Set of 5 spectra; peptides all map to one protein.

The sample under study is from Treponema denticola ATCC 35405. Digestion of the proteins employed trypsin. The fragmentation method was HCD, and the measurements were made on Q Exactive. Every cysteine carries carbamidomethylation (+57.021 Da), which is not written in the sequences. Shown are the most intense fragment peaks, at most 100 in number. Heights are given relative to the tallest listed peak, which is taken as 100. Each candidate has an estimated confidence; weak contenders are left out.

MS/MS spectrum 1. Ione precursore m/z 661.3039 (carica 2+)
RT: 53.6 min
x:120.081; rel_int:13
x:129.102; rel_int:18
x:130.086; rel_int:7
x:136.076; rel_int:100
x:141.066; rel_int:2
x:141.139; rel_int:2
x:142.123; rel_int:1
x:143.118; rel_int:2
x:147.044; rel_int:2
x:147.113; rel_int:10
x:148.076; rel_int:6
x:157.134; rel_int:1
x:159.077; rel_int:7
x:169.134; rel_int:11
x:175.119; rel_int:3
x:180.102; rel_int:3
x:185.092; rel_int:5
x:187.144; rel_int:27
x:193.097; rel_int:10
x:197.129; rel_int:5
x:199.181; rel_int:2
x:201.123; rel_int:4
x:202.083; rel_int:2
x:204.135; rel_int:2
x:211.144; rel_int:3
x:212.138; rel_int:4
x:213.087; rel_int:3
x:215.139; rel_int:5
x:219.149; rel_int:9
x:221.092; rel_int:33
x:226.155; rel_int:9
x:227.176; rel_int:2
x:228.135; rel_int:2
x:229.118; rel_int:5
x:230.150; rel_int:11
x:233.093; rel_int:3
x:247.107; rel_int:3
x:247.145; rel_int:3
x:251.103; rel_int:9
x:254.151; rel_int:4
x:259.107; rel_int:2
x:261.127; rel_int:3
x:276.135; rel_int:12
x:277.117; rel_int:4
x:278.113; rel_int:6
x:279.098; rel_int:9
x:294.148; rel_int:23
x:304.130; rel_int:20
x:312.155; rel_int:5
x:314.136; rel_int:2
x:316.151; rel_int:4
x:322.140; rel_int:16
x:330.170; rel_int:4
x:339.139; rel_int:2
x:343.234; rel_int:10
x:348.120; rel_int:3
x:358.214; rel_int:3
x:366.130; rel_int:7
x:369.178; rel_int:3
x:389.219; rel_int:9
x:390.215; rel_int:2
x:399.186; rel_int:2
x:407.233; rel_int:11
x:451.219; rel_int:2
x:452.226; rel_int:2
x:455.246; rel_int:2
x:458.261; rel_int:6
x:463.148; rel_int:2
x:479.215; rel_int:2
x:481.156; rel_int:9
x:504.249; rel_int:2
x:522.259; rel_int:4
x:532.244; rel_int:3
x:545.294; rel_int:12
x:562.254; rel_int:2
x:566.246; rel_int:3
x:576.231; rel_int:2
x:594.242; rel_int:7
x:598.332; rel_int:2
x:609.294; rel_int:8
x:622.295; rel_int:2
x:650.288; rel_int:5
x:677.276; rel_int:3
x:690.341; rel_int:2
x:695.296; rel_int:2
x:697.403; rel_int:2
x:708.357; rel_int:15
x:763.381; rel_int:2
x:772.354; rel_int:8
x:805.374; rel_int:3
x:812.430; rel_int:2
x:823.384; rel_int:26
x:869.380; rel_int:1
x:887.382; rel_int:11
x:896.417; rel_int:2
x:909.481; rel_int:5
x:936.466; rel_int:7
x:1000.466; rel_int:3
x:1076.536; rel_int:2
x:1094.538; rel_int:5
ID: YGTIDYSDLM(ox)K
Confidence: 0.99
Ion assignments:
y_1-H2O: 129.102
y_1-NH3: 130.086
imm Y: 136.076
internal-GT-H2O: 141.066
y_1: 147.113
internal-GT: 159.077
internal-TI-CO: 187.144
a_2: 193.097
internal-TI-H2O: 197.129
internal-ID-CO: 201.123
internal-TI: 215.139
b_2: 221.092
internal-ID: 229.118
y_2-CH4SO: 230.150
internal-YS-H2O: 233.093
internal-YS: 251.103
internal-LM(ox): 261.127
y_2-H2O: 276.135
internal-DY: 279.098
y_2: 294.148
b_3-H2O: 304.130
internal-SDL: 316.151
b_3: 322.140
y_3-CH4SO: 343.234
internal-DYS-H2O: 348.120
internal-DYS: 366.130
y_3-H2O: 389.219
y_3: 407.233
y_4-CH4SO: 458.261
internal-IDYS: 479.215
internal-DYSD: 481.156
y_4-H2O: 504.249
y_4: 522.259
b_5-H2O: 532.244
y_5-CH4SO: 545.294
y_5: 609.294
y_6-CH4SO: 708.357
y_6: 772.354
y_7-CH4SO: 823.384
y_7-H2O: 869.380
y_7: 887.382
y_8-CH4SO: 936.466
y_8: 1000.466
y_10-CH4SO: 1094.538

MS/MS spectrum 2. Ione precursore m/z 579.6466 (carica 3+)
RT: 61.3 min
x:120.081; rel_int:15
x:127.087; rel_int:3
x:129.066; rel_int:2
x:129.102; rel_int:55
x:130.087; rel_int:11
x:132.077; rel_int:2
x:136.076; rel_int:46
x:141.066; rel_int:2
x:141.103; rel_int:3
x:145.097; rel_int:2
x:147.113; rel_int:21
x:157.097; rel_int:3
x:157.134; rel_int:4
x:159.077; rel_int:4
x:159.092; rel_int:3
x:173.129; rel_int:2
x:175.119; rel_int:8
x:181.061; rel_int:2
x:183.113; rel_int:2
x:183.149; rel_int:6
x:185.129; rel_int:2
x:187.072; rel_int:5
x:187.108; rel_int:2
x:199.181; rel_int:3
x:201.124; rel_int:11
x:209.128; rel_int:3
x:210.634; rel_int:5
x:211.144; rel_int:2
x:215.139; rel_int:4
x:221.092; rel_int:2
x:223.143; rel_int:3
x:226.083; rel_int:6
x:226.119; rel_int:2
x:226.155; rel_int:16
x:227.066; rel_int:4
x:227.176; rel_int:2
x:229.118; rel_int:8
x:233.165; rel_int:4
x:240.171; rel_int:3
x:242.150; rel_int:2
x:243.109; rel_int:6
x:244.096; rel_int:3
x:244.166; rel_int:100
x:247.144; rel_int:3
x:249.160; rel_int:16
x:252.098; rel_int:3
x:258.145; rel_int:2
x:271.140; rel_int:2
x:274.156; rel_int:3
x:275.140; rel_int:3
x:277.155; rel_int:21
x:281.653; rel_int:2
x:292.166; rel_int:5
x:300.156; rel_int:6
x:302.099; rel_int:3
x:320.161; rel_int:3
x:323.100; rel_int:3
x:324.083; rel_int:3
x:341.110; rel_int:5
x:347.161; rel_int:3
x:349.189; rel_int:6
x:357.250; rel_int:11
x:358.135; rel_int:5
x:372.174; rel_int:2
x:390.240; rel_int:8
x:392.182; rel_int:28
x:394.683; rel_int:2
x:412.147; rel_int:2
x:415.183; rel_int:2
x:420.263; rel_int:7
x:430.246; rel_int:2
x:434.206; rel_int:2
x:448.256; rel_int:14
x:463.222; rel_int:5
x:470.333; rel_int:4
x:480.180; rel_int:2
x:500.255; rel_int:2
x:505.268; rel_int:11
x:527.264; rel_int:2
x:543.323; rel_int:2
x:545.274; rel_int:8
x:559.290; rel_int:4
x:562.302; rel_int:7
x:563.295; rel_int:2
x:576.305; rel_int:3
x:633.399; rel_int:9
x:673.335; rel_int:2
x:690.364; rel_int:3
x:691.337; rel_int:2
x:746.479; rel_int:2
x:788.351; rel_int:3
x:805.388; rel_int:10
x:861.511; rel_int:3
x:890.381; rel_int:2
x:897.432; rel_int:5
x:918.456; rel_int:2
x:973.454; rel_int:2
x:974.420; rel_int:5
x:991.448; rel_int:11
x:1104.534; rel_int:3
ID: KYGVNQDADIYLIPK
Confidence: 0.99
Ion assignments:
y_1-H2O: 129.102
y_1-NH3: 130.087
imm Y: 136.076
y_1: 147.113
internal-GV: 157.097
internal-DA-CO: 159.077
internal-IP-CO: 183.149
internal-DA: 187.072
internal-LI-CO: 199.181
internal-DI-CO: 201.124
internal-IP: 211.144
internal-YG: 221.092
y_2-H2O: 226.155
internal-LI: 227.176
internal-DI: 229.118
internal-NQ: 243.109
internal-QD: 244.096
y_2: 244.166
internal-IY-CO: 249.160
internal-GVN: 271.140
b_2-H2O: 274.156
b_2-NH3: 275.140
internal-IY: 277.155
b_5 2+: 281.653
b_2: 292.166
internal-ADI: 300.156
internal-DAD: 302.099
internal-YGV: 320.161
b_3: 349.189
y_3: 357.250
internal-NQD: 358.135
internal-IYL: 390.240
internal-DIY: 392.182
b_7-NH3 2+: 394.683
internal-DADI: 415.183
a_4: 420.263
b_4-H2O: 430.246
internal-YGVN: 434.206
b_4: 448.256
internal-ADIY: 463.222
y_4: 470.333
internal-DIYL: 505.268
b_5-NH3: 545.274
b_5: 562.302
y_5: 633.399
b_6-NH3: 673.335
b_6: 690.364
y_6: 746.479
b_7-NH3: 788.351
b_7: 805.388
y_7: 861.511
b_9-NH3: 974.420
b_9: 991.448
b_10: 1104.534

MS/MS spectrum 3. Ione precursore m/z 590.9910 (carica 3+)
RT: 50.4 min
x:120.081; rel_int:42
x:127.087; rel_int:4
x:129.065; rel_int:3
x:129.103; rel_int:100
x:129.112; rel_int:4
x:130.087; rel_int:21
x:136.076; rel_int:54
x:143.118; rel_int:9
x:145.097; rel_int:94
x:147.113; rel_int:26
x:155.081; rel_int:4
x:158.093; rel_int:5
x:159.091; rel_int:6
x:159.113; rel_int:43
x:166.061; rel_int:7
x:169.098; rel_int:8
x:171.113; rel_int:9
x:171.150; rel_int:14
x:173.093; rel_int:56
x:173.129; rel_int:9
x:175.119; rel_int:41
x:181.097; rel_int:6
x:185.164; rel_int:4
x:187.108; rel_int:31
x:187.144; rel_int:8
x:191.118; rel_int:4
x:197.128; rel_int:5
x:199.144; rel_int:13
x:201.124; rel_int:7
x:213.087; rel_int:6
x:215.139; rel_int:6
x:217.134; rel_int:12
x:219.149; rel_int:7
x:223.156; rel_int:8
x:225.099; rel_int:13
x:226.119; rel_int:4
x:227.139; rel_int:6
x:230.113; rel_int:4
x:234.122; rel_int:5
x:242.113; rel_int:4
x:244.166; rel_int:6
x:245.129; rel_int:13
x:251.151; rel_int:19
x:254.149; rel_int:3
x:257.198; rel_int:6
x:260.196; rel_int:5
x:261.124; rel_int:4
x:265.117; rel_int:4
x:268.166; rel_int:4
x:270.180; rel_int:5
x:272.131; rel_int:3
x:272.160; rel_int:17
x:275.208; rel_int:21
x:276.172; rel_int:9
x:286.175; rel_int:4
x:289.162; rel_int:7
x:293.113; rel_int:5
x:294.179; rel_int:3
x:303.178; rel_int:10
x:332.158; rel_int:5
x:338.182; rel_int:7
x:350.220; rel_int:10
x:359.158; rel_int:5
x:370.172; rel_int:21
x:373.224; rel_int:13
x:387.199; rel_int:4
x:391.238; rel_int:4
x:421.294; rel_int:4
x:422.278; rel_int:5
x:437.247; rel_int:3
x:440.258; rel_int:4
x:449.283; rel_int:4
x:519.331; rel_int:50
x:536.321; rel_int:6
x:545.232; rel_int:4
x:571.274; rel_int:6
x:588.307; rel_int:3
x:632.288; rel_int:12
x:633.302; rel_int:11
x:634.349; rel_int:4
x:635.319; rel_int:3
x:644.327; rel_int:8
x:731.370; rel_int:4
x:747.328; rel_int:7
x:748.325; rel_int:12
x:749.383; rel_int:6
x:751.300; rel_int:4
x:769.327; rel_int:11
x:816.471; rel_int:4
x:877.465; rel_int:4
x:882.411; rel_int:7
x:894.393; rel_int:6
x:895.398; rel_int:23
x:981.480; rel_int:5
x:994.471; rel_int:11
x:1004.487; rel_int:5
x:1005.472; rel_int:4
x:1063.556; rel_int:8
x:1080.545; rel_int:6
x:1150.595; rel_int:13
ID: TAVVLHSWKDDPFKK
Confidence: 0.99
Ion assignments:
imm F: 120.081
y_1-H2O: 129.103
y_1-NH3: 130.087
a_2: 145.097
y_1: 147.113
b_2-H2O: 155.081
imm W: 159.091
b_2: 173.093
a_3: 244.166
b_3-H2O: 254.149
y_2-H2O: 257.198
internal-AVV: 270.180
b_3: 272.160
y_2: 275.208
internal-LHS: 338.182
internal-VLH: 350.220
internal-KDD: 359.158
internal-PFK: 373.224
y_3: 422.278
y_4: 519.331
internal-WKDD: 545.232
y_5: 634.349
y_10-H2O 2+: 635.319
y_10 2+: 644.327
y_6-H2O: 731.370
y_6: 749.383
y_8: 1063.556
y_9: 1150.595

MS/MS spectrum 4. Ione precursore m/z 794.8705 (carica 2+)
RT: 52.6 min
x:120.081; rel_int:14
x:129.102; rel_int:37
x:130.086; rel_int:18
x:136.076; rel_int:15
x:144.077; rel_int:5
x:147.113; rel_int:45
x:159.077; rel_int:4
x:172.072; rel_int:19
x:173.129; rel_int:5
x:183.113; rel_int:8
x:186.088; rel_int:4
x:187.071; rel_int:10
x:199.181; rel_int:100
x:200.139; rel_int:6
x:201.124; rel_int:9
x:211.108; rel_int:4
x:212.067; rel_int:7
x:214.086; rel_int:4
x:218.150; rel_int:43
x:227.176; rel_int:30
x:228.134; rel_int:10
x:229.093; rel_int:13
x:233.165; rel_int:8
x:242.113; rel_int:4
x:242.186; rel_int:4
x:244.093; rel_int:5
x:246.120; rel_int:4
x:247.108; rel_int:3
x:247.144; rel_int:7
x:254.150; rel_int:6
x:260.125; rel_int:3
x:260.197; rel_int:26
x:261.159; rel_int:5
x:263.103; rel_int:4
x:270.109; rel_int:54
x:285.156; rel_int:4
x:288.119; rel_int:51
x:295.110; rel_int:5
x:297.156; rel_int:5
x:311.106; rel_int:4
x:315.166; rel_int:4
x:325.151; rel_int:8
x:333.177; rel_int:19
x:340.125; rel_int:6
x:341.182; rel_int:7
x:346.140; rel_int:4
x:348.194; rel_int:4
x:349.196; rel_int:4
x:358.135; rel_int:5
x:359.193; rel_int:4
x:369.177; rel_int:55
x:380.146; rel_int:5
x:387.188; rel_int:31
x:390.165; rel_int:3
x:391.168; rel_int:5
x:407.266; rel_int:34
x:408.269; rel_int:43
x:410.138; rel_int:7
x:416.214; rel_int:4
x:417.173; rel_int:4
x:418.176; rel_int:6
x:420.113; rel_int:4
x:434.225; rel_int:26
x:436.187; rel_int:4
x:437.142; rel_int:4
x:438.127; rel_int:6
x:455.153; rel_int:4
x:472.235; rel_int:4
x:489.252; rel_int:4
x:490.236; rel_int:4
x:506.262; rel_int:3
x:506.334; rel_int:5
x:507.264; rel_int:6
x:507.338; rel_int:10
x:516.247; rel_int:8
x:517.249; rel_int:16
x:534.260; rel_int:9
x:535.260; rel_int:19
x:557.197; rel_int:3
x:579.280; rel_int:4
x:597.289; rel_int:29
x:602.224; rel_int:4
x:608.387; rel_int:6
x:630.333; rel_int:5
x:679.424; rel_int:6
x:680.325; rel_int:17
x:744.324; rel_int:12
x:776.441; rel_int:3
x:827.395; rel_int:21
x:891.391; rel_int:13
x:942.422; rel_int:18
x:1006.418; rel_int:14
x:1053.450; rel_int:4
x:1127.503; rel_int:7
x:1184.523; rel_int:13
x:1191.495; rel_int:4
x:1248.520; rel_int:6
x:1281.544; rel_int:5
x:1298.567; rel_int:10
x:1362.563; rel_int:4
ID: LLNGGQDFM(ox)YTDAK
Confidence: 0.99
Ion assignments:
imm F: 120.081
y_1-H2O: 129.102
y_1-NH3: 130.086
imm Y: 136.076
y_1: 147.113
a_2: 199.181
y_2-H2O: 200.139
y_2-NH3: 201.124
y_2: 218.150
b_2: 227.176
internal-NGG: 229.093
internal-TDA-H2O: 270.109
internal-LNG: 285.156
internal-TDA: 288.119
y_3-H2O: 315.166
y_3: 333.177
internal-GGQD: 358.135
internal-YTD: 380.146
internal-DFM(ox): 410.138
y_4-H2O: 416.214
y_4: 434.225
y_5-H2O: 579.280
y_5: 597.289
y_6-CH4SO: 680.325
y_6: 744.324
y_7-CH4SO: 827.395
y_7: 891.391
y_8-CH4SO: 942.422
y_8: 1006.418
y_10-CH4SO: 1127.503
y_11-CH4SO: 1184.523
y_10: 1191.495
y_11: 1248.520
y_12-CH4SO: 1298.567
y_12: 1362.563

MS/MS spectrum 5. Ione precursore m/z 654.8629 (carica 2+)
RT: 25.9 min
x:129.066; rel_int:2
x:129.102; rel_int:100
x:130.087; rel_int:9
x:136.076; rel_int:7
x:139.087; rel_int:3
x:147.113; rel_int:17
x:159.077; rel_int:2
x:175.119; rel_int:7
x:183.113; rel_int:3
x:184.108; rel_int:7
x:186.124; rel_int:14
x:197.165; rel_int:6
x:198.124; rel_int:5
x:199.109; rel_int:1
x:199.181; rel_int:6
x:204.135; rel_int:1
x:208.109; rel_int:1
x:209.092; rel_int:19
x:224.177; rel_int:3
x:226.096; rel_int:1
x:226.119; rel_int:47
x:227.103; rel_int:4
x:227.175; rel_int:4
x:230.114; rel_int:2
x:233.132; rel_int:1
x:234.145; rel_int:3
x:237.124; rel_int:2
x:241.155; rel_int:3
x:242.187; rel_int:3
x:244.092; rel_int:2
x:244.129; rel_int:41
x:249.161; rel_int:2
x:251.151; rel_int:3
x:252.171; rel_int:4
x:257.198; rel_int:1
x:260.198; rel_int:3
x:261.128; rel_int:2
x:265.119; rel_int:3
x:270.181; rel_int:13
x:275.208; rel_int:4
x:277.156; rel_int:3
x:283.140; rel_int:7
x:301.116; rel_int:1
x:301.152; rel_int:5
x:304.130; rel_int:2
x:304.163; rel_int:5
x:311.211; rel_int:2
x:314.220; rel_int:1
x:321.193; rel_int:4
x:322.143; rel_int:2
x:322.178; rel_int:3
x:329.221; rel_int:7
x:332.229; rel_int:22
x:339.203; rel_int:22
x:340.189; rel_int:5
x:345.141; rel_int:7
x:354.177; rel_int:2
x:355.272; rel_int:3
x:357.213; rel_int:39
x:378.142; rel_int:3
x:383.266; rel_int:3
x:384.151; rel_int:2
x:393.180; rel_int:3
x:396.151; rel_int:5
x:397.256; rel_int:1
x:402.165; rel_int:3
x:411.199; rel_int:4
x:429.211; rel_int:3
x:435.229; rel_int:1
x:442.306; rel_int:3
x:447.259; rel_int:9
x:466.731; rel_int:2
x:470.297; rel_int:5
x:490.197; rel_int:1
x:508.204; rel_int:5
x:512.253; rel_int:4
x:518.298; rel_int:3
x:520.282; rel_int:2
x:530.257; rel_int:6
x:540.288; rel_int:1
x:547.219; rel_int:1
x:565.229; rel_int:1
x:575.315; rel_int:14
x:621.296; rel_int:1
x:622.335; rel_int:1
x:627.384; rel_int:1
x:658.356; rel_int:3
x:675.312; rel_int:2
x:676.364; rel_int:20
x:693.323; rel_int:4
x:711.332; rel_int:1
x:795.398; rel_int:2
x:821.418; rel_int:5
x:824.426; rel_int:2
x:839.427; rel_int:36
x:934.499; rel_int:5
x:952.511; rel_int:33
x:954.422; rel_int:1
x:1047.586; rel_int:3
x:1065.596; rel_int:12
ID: DKIIYTGADGKK
Confidence: 0.99
Ion assignments:
internal-GA: 129.066
y_1-H2O: 129.102
y_1-NH3: 130.087
imm Y: 136.076
y_1: 147.113
internal-TG: 159.077
internal-GK: 186.124
internal-II-CO: 199.181
b_2-H2O: 226.119
b_2-NH3: 227.103
internal-II: 227.175
internal-TGA: 230.114
internal-YT-CO: 237.124
internal-KI: 242.187
internal-GAD: 244.092
b_2: 244.129
internal-IY-CO: 249.161
y_2-H2O: 257.198
internal-YT: 265.119
y_2: 275.208
internal-IY: 277.156
internal-GADG: 301.116
internal-DGK: 301.152
internal-YTG-H2O: 304.130
y_3-H2O: 314.220
internal-YTG: 322.143
a_3: 329.221
y_3: 332.229
b_3-H2O: 339.203
b_3-NH3: 340.189
internal-TGAD: 345.141
internal-KII: 355.272
b_3: 357.213
internal-YTGA: 393.180
a_4: 442.306
y_4: 447.259
b_4: 470.297
y_5: 518.298
y_6: 575.315
y_7-H2O: 658.356
y_7: 676.364
y_8-H2O: 821.418
y_8: 839.427
y_9-H2O: 934.499
y_9: 952.511
y_10-H2O: 1047.586
y_10: 1065.596

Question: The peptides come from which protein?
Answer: Peptidase S9 prolyl oligopeptidase catalytic domain-containing protein (TDE_0100, Q73RI8).

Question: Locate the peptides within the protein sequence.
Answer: TAVVLHSWKDDPFKK (123-137), LLNGGQDFMYTDAK (237-250), DKIIYTGADGKK (254-265), KYGVNQDADIYLIPK (265-279), YGTIDYSDLMK (481-491).

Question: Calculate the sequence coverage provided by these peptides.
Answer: Coverage: 66 of 656 residues, 10%.